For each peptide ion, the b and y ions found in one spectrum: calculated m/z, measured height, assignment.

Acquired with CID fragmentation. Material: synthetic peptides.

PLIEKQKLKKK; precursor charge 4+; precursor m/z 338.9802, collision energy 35
(419.263, 100) b7 2+
(403.303, 90) y3
(381.592, 62) y9 3+
(211.144, 35) b2
(515.343, 29) y8 2+
(453.271, 21) b4
(386.774, 19) y6 2+
(324.228, 17) b3
(300.883, 15) y7 3+
(360.238, 12) b9 3+
(450.821, 12) y7 2+
(258.697, 10) y4 2+
(147.113, 8) y1
(322.745, 8) y5 2+
(539.853, 8) b9 2+
(317.539, 6) b8 3+
(571.885, 6) y9 2+
(275.208, 4) y2
(581.366, 4) b5
(215.499, 2) y5 3+
(291.186, 2) b5 2+

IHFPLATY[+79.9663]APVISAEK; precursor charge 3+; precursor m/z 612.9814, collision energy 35
(547.757, 100) b9 2+
(743.430, 99) y7
(579.776, 61) y10 2+
(512.239, 60) b8 2+
(372.219, 43) y7 2+
(679.393, 25) b6
(596.284, 20) b10 2+
(1094.507, 19) b9
(547.309, 14) y5
(814.467, 14) y8
(407.737, 12) y8 2+
(646.377, 12) y6
(434.225, 11) y4
(702.360, 10) b12 2+
(745.876, 10) b13 2+
(645.818, 9) b11 2+
(1023.470, 9) b8
(529.252, 7) y9 2+
(780.440, 7) b7
(845.916, 6) b15 2+
(1057.497, 6) y9
(251.150, 5) b2
(390.724, 5) b7 2+
(398.219, 4) b3
(781.394, 4) b14 2+
(495.271, 3) b4
(720.363, 3) y13 2+
(793.897, 3) y14 2+
(862.426, 3) y15 2+
(347.193, 2) y3
(608.355, 2) b5
(276.155, 1) y2
(340.200, 1) b6 2+

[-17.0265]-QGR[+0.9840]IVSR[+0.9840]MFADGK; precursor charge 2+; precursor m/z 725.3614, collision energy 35
(912.424, 100) y8
(538.298, 51) b5
(1011.493, 46) y9
(439.230, 41) b4
(913.456, 41) b8
(537.267, 28) y5
(668.307, 28) y6
(1131.562, 26) b10
(326.146, 21) b3
(319.161, 18) y3
(390.198, 16) y4
(1246.589, 16) b11
(825.392, 15) y7
(1060.524, 14) b9
(782.416, 11) b7
(625.330, 10) b6
(1124.577, 10) y10
(669.845, 7) y12 2+
(1303.610, 5) b12
(413.200, 3) y7 2+
(334.657, 2) y6 2+
(456.716, 2) y8 2+
(566.284, 1) b10 2+

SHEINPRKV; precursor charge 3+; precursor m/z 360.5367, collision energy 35
(428.256, 100) y7 2+
(354.141, 86) b3
(225.098, 64) b2
(481.762, 32) b8 2+
(499.335, 32) y4
(467.225, 25) b4
(250.171, 20) y4 2+
(307.193, 11) y5 2+
(339.664, 11) b6 2+
(496.785, 9) y8 2+
(417.714, 7) b7 2+
(613.378, 6) y5
(246.181, 5) y2
(581.268, 5) b5
(118.086, 4) y1
(291.138, 4) b5 2+
(402.282, 3) y3
(123.594, 1) y2 2+
(234.116, 1) b4 2+
(363.735, 1) y6 2+

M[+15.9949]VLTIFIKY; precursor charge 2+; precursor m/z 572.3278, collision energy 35
(481.791, 100) b8 2+
(897.544, 95) y7
(310.176, 84) y2
(784.460, 75) y6
(834.479, 59) b7
(360.195, 57) b3
(962.574, 50) b8
(247.111, 34) b2
(182.081, 32) y1
(423.260, 27) y3
(683.413, 25) y5
(461.243, 23) b4
(721.395, 20) b6
(342.210, 9) y5 2+
(996.613, 9) y8
(285.668, 7) y4 2+
(449.276, 7) y7 2+
(498.810, 7) y8 2+

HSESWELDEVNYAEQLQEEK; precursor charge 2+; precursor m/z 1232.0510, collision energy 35
(1251.585, 100) y10
(984.406, 95) b8
(974.479, 89) y8
(1212.517, 87) b10
(1479.696, 87) y12
(1594.723, 66) y13
(1137.542, 60) y9
(903.442, 53) y7
(756.295, 52) b6
(1350.654, 52) y11
(1707.807, 52) y14
(1489.623, 51) b12
(1113.448, 50) b9
(869.379, 40) b7
(1560.660, 35) b13
(1326.560, 33) b11
(1689.703, 33) b14
(774.399, 32) y6
(965.926, 32) b16 2+
(646.341, 28) y5
(1836.850, 25) y15
(1930.845, 23) b16
(1817.761, 20) b15
(533.257, 15) y4
(405.198, 9) y3
(627.252, 9) b5
(1163.521, 9) y19 2+
(1158.998, 8) b19 2+
(441.173, 5) b4
(1094.477, 5) b18 2+
(918.929, 4) y15 2+
(354.141, 3) b3
(606.762, 3) b10 2+
(740.352, 3) y12 2+
(845.355, 3) b14 2+
(909.384, 3) b15 2+
(1029.956, 3) b17 2+
(1120.005, 3) y18 2+
(626.296, 2) y10 2+
(780.834, 2) b13 2+
(1055.484, 2) y17 2+
(675.830, 1) y11 2+

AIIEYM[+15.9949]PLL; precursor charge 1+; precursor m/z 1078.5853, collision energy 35
(737.354, 100) b6
(947.491, 42) b8
(489.274, 14) y4
(894.464, 10) y7
(834.407, 8) b7
(652.337, 7) y5
(342.239, 6) y3
(590.318, 6) b5
(781.380, 3) y6
(427.255, 2) b4

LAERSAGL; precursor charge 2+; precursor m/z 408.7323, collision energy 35
(632.336, 100) y6
(628.341, 36) b6
(185.128, 32) b2
(703.373, 30) y7
(685.363, 24) b7
(189.123, 18) y2
(503.294, 14) y5
(343.185, 9) b7 2+
(132.102, 7) y1
(352.190, 7) y7 2+
(470.272, 5) b4
(557.304, 5) b5
(314.171, 4) b3
(347.193, 3) y4
(260.160, 2) y3
(314.674, 2) b6 2+

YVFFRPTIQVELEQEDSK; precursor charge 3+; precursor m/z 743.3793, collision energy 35
(983.499, 100) y16 2+
(690.869, 17) b11 2+
(848.400, 14) y7
(576.814, 13) b9 2+
(909.965, 13) y15 2+
(735.316, 10) y6
(977.442, 9) y8
(263.139, 7) b2
(626.348, 7) b10 2+
(606.273, 6) y5
(811.932, 6) b13 2+
(836.431, 5) y14 2+
(911.477, 5) b7
(1076.511, 5) y9
(875.962, 4) b14 2+
(940.483, 4) b15 2+
(997.997, 4) b16 2+
(1024.562, 4) b8
(1041.513, 4) b17 2+
(424.703, 3) y7 2+
(478.214, 3) y4
(538.759, 3) y9 2+
(713.377, 3) b5
(1152.620, 3) b9
(349.172, 2) y3
(410.207, 2) b3
(602.788, 2) y10 2+
(758.380, 2) y13 2+
(234.145, 1) y2
(1033.034, 1) y17 2+

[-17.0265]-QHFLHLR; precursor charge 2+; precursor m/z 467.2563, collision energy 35
(538.346, 100) y4
(288.203, 51) y2
(646.310, 30) b5
(175.119, 24) y1
(396.167, 22) b3
(425.262, 22) y3
(759.394, 20) b6
(249.098, 17) b2
(269.677, 15) y4 2+
(685.414, 12) y5
(509.251, 5) b4
(411.740, 2) y6 2+
(323.658, 1) b5 2+
(343.211, 1) y5 2+

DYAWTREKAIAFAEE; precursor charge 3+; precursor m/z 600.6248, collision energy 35
(826.907, 100) b14 2+
(762.386, 40) b13 2+
(726.867, 16) b12 2+
(761.388, 9) y13 2+
(653.333, 7) b11 2+
(617.814, 6) b10 2+
(725.870, 3) y12 2+
(277.103, 2) y2
(279.098, 2) b2
(348.140, 2) y3
(495.209, 2) y4
(536.214, 2) b4
(566.246, 2) y5
(350.135, 1) b3
(582.306, 1) y10 2+
(632.830, 1) y11 2+

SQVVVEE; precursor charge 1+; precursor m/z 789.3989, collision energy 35
(642.346, 100) b6
(513.303, 98) b5
(414.235, 62) b4
(315.166, 27) b3
(475.240, 17) y4
(574.308, 10) y5
(376.171, 8) y3
(277.103, 2) y2

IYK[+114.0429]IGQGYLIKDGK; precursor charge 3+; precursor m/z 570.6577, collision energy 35
(717.409, 100) y12 2+
(753.919, 52) b12 2+
(596.340, 49) y11 2+
(519.293, 34) b3
(539.798, 34) y10 2+
(798.941, 33) y13 2+
(204.134, 21) y2
(560.340, 16) y5
(447.256, 14) y4
(632.377, 14) b4
(673.424, 14) y6
(277.155, 10) b2
(696.406, 7) b11 2+
(893.509, 5) y8
(319.161, 4) y3
(418.747, 4) y7 2+
(511.287, 4) y9 2+
(689.398, 4) b5
(782.430, 4) b13 2+
(817.457, 4) b6
(836.488, 3) y7
(874.478, 3) b7
(1037.542, 3) b8
(337.216, 2) y6 2+
(1078.589, 2) y10
(1150.625, 2) b9
(1263.710, 2) b10
(409.232, 1) b6 2+
(575.816, 1) b9 2+

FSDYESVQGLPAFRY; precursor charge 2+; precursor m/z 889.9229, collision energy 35
(653.341, 100) y5
(1126.505, 40) b10
(823.446, 27) y7
(951.505, 20) y8
(799.386, 13) b14 2+
(816.389, 12) y14 2+
(956.400, 12) b8
(1137.605, 12) y10
(338.182, 11) y2
(766.425, 10) y6
(828.341, 10) b7
(485.251, 6) y3
(1050.573, 6) y9
(633.828, 5) y11 2+
(642.241, 5) b5
(715.359, 4) y12 2+
(772.873, 4) y13 2+
(1013.421, 4) b9
(1223.558, 4) b11
(1266.648, 4) y11
(1294.595, 4) b12
(556.288, 3) y4
(569.306, 3) y10 2+
(729.273, 3) b6
(1441.663, 3) b13
(1631.770, 3) y14
(513.198, 2) b4
(1429.711, 1) y12